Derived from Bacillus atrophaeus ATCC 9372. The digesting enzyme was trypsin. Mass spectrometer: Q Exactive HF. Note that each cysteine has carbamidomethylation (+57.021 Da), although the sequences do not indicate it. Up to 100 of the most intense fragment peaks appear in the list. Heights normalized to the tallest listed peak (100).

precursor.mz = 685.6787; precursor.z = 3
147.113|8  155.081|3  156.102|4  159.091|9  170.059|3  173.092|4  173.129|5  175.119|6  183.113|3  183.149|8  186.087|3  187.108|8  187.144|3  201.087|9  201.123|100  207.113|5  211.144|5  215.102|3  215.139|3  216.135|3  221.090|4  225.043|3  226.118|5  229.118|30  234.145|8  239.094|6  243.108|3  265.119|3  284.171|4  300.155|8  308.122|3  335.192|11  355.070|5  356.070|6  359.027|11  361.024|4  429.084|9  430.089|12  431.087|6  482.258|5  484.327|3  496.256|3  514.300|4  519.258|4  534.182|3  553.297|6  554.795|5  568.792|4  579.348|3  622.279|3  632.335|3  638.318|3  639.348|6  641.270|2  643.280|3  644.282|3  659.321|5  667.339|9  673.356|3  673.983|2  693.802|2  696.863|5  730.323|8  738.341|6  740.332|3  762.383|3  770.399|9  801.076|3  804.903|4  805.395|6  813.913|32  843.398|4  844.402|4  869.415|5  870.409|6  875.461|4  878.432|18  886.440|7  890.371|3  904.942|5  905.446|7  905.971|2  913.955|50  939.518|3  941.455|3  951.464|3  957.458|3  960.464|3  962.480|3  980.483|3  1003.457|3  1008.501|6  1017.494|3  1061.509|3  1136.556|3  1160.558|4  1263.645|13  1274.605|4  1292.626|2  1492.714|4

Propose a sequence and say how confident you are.
DIAESFDRIGGQVNAFTSK - near certain, 99%

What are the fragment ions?
y1 147.113; y2 234.145; y3 335.192; y4 482.258; y5 553.297; y6 667.339; y10 1008.501; y12²⁺ 639.348; y13²⁺ 696.863; y14²⁺ 770.399; y15²⁺ 813.913; y16²⁺ 878.432; y17²⁺ 913.955; b2 229.118; b3 300.155; y2-H2O 216.135; y15-H2O²⁺ 804.903; y15-NH3²⁺ 805.395; y17-H2O²⁺ 904.942; y17-NH3²⁺ 905.446; a2 201.123; internal AE-CO 173.092; internal GQ 186.087; internal AE 201.087; internal GGQ 243.108

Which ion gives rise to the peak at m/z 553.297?
That peak, m/z 553.297, is y5: the last 5 residues (AFTSK), charge 1+.

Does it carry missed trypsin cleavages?
Missed cleavages: 1; C-terminal to R8.